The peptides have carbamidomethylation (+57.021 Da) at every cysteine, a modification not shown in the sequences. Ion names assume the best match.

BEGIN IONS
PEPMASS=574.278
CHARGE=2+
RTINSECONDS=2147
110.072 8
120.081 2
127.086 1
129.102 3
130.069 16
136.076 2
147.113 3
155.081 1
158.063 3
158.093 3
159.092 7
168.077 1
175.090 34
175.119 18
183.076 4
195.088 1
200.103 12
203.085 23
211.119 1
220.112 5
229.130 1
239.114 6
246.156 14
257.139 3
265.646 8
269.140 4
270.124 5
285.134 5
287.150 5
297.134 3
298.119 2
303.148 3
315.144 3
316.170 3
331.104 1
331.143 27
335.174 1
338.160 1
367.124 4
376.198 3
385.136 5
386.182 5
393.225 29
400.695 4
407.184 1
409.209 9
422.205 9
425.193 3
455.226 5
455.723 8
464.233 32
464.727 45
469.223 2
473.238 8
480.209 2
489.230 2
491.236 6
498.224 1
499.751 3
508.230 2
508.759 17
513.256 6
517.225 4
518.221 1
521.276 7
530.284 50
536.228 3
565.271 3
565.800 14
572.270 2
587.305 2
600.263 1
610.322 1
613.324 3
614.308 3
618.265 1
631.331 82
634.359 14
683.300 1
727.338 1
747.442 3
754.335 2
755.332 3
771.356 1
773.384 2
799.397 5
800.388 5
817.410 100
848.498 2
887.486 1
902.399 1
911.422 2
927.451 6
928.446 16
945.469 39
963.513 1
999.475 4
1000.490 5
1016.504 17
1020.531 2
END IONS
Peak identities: 175.119: y1; 246.156: y2; 393.225: y3; 530.284: y4; 265.646: y4²⁺; 631.331: y5; 316.170: y5²⁺; 817.410: y6; 409.209: y6²⁺; 945.469: y7; 473.238: y7²⁺; 1016.504: y8; 508.759: y8²⁺; 203.085: b2; 331.143: b3; 517.225: b4; 618.265: b5; 755.332: b6; 902.399: b7; 158.093: y1-NH3; 229.130: y2-NH3; 376.198: y3-NH3; 513.256: y4-NH3; 613.324: y5-H2O; 614.308: y5-NH3; 799.397: y6-H2O; 800.388: y6-NH3; 400.695: y6-NH3²⁺; 927.451: y7-H2O; 928.446: y7-NH3; 464.233: y7-H2O²⁺; 464.727: y7-NH3²⁺; 999.475: y8-NH3; 499.751: y8-H2O²⁺; 600.263: b5-H2O; 175.090: a2; 303.148: a3; 489.230: a4; 727.338: a6; 565.271: precursor-H2O²⁺; 200.103: internal-AQ; 211.119: internal-TH-CO; 239.114: internal-TH; 257.139: internal-HF-CO; 285.134: internal-HF; 287.150: internal-QW-CO; 315.144: internal-QW; 386.182: internal-AQW; 407.184: internal-WTH-H2O; 425.193: internal-WTH; 110.072: imm(H); 120.081: imm(F); 159.092: imm(W)
Proposed peptide: MAQWTHFAR
Match confidence: near certain, 99%
Other candidates: nothing close
PTMs: none; Formula: C52H74N16O12S; Monoisotopic mass: 1146.5393 Da; Intensity explained: 80%; Species: Homo sapiens; Observed mass: 1146.541 Da

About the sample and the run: The sample derives from Homo sapiens. For these spectra the fragmentation method was HCD.